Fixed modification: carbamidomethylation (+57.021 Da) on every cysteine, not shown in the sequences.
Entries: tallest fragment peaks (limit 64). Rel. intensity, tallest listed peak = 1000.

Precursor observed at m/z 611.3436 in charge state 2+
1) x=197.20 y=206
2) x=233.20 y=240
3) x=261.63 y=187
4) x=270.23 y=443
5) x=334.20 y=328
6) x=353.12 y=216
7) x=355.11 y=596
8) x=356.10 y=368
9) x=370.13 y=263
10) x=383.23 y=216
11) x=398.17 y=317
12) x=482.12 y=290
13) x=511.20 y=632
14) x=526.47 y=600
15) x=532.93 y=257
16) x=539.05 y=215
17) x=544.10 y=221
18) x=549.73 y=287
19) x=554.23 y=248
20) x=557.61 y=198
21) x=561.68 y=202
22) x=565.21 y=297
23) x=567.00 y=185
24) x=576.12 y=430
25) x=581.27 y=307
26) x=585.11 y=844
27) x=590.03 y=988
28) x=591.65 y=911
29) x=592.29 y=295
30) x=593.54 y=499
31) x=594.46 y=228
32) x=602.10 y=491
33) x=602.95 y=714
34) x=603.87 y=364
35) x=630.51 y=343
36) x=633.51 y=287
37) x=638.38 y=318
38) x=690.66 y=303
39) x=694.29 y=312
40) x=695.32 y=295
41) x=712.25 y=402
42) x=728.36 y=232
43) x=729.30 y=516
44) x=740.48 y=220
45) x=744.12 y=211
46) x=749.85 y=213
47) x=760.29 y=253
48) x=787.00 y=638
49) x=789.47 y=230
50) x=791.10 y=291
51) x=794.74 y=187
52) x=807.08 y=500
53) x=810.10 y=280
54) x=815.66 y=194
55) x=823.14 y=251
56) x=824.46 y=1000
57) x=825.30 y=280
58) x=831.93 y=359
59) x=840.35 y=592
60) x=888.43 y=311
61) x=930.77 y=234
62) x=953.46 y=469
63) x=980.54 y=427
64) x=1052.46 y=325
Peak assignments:
  824.46 y7
  526.47 y10(2+)
  602.10 precursor-H2O(2+)
  980.54 y9
  398.17 b5
  581.27 y5
  825.30 y7 13C
  370.13 a5
  740.48 b8
Proposed sequence: GLAGVENVSELK[Label:13C(6)]
Chance of being right: 99%
Chemical formula: C46[13C]6H90N14O19
Explained intensity: 17%
Protein match: Glycogen phosphorylase, muscle form (Pygm, Q9WUB3)
Species: Mus musculus
Neutral mass: 1220.673 Da
Residues whose order the peaks leave open: G1-L2, G4-V5, E6-N7, S9-K12

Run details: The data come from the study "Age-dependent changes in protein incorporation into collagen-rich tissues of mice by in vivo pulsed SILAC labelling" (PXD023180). organism=Mus musculus. Protease: trypsin. Fragmented using CID. MS2 resolution: low (0.5 m/z tolerance).